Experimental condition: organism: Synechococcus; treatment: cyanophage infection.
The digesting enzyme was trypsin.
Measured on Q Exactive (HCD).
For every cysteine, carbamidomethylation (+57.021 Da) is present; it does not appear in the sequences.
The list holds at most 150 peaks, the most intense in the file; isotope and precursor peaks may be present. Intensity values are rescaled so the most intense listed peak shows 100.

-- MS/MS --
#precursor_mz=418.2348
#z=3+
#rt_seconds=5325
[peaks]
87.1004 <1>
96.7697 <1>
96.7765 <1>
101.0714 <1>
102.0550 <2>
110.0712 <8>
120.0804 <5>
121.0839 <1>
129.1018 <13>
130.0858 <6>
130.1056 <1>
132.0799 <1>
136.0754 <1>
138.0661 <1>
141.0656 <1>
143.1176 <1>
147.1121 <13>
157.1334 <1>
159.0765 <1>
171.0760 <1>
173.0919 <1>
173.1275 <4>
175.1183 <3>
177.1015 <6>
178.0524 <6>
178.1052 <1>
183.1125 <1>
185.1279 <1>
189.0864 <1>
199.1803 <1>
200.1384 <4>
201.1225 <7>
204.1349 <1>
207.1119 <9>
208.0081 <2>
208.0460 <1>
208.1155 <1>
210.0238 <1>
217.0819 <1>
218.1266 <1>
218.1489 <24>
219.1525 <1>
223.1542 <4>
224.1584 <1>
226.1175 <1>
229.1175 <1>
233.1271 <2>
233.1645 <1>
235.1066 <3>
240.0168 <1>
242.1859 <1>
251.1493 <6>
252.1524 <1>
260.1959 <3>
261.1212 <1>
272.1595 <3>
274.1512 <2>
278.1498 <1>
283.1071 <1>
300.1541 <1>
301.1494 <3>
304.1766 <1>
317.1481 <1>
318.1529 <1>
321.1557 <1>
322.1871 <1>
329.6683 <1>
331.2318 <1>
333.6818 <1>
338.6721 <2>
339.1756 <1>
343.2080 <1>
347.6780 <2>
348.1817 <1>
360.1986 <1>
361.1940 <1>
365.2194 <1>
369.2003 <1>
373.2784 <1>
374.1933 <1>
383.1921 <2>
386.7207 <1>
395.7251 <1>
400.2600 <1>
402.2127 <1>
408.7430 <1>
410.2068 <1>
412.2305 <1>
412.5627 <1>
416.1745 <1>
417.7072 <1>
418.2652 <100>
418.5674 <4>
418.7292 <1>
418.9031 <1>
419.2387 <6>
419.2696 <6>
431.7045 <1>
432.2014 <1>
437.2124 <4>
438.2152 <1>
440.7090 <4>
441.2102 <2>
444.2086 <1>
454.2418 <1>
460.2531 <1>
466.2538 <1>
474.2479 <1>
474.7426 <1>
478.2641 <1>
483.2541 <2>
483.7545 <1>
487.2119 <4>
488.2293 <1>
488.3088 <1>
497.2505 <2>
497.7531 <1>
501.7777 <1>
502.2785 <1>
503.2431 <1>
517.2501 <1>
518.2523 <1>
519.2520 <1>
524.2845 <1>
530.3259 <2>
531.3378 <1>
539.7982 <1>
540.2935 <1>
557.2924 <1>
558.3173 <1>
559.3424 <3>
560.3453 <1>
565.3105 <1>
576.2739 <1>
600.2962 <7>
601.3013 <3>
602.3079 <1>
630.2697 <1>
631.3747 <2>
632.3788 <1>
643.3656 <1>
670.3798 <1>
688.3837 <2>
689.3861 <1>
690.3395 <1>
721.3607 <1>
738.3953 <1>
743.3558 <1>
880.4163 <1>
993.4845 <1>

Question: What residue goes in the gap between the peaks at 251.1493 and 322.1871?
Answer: A gap of 71.0378 fits alanine (A), residue mass 71.0371.

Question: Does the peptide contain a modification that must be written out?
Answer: No modification to report.

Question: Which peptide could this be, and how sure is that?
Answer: HLADKEADILK (almost certain)

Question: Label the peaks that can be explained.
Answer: 147.1121: y1, 260.1959: y2, 373.2784: y3, 488.3088: y4, 559.3424: y5, 688.3837: y6, 408.7430: y7^2, 466.2538: y8^2, 501.7777: y9^2, 558.3173: y10^2, 251.1493: b2, 322.1871: b3, 437.2124: b4, 565.3105: b5, 347.6780: b6^2, 383.1921: b7^2, 880.4163: b8, 440.7090: b8^2, 993.4845: b9, 497.2505: b9^2, 129.1018: y1-H2O, 130.0858: y1-NH3, 242.1859: y2-H2O, 670.3798: y6-H2O, 304.1766: b3-H2O, 274.1512: b5-H2O^2, 338.6721: b6-H2O^2, 374.1933: b7-H2O^2, 431.7045: b8-H2O^2, 223.1542: a2, 412.2305: precursor-H2O^3, 412.5627: precursor-NH3^3, 300.1541: internal-LAD, 444.2086: internal-ADKE, 102.0550: E immonium, 110.0712: H immonium, 130.1056: y1-H2O iso1, 224.1584: a2 iso1, 252.1524: b2 iso1, 339.1756: b6-H2O^2 iso1, 348.1817: b6^2 iso1, 438.2152: b4 iso1, 441.2102: b8^2 iso1, 497.7531: b9^2 iso1, 502.2785: y9^2 iso1, 560.3453: y5 iso1, 689.3861: y6 iso1

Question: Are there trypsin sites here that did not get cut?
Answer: Missed after K5; count 1.

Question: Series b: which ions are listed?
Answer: b2, b3, b4, b5, b6, b7, b8 and b9.

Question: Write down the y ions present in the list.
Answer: y1, y2, y3, y4, y5, y6, y7, y8, y9 and y10.

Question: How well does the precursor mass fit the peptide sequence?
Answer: The deviation from the calculated m/z of 418.2347 is +0.2 ppm.